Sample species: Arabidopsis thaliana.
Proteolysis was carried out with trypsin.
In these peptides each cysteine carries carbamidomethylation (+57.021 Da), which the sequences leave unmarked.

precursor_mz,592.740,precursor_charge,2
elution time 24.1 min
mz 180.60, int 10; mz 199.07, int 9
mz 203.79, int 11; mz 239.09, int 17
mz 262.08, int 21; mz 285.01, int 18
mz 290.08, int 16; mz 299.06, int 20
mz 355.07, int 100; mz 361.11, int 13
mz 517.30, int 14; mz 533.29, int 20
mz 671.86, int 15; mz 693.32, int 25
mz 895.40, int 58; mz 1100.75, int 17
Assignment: CEAMCIDGTK - 90%
Modified residues: only the fixed ones | Chemical formula: C45H77N13O18S3 | Backbone bonds with an ion: 4 of 9 | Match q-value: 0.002 | Residues whose order the peaks leave open: C1-E2, I6-K10
Peak identities: a2 (262.08) | b2 (290.08) | b3 (361.11) | y5 (533.29) | y6 (693.32) | y8 (895.40)